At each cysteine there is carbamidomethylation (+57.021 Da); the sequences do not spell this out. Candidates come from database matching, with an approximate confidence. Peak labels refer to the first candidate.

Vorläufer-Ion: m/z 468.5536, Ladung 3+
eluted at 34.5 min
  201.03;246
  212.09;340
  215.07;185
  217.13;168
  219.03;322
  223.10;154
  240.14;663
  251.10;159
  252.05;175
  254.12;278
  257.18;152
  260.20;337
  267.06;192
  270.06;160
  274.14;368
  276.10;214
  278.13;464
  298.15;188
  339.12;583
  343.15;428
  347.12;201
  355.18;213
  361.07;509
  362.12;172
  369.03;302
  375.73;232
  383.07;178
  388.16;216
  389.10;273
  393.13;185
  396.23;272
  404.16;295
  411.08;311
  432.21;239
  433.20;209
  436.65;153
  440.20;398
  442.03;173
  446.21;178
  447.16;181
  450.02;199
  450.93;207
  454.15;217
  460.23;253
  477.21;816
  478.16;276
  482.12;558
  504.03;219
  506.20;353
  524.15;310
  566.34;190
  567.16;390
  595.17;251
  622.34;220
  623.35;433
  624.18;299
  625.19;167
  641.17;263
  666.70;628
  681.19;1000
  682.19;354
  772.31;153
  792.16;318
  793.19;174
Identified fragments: {"274.14": "b2", "278.13": "y2", "361.07": "b3", "388.16": "y3-H2O", "389.10": "y3-NH3", "477.21": "y4", "478.16": "y4 13C", "524.15": "b4", "595.17": "b5", "681.19": "y6", "682.19": "y6 13C"}
Candidate: ICSYAQGFAQMK (0.99)
Molecular formula: C61H94N16O18S2; Precursor mass error: +1.2 ppm; Share of listed intensity explained: 26%; Backbone bonds with an ion: 7 of 11; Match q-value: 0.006; Taxon: Bacillus subtilis; Neutral mass: 1402.639 Da; Order not fixed by the main ion series: I1-C2, G7-F8, A9-Q10, M11-K12

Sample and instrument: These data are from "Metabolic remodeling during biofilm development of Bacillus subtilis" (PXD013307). The sample was taken from Bacillus subtilis subsp. subtilis NCIB 3610 = ATCC 6051 = DSM 10. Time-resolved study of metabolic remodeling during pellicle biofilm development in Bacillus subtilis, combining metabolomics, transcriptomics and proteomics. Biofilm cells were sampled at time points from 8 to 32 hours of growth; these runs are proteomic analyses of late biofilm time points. Enzyme: trypsin. How were the ions fragmented? By HCD. Fragments were measured at unit resolution, so match them within 0.5 m/z.